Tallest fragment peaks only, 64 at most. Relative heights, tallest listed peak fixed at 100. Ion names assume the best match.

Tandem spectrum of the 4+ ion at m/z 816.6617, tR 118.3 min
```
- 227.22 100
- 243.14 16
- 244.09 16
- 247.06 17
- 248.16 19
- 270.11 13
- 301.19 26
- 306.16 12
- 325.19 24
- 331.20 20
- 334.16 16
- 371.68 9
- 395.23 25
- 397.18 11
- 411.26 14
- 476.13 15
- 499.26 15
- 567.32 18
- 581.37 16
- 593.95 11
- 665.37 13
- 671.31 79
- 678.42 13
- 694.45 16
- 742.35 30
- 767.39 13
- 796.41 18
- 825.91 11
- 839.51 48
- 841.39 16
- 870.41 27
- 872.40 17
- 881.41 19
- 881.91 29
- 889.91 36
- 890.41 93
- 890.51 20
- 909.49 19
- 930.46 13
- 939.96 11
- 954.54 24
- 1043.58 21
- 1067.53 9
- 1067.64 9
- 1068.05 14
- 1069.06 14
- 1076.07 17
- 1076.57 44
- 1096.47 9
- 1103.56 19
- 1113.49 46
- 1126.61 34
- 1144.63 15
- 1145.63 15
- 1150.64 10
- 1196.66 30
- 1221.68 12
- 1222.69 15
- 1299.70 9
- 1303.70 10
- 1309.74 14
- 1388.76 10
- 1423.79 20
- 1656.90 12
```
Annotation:
y3	301.19
y6	665.37
y7	796.41
y8	909.49
y10	1150.64
y11	1221.68
y20^2	1076.07
b5	499.26
b7	671.31
b8	742.35
b8^2	371.68
b9	870.41
b11	1113.49
y10-NH3^2	567.32
b11-NH3	1096.47
internal-AGN[Deamidated]	244.09
internal-DPPS	397.18
y11+i	1222.69
Candidate peptides:
#1 RGDVAGN[Deamidated]AQQDPPSDVSSFIAQIIMLNHPGK (confidence 0.90)
Modifications: deamidation on N7 | Explained intensity: 28% | Backbone bonds with an ion: 11 of 30 | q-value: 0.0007 | Residues the ladder does not order: R1-A5, G6-N7, Q10-D11, P12-I20, Q22-I23, L26-H28, P29-K31

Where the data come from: Biological source: Danio rerio. The peptides result from digestion with trypsin. The data were collected using HCD fragmentation.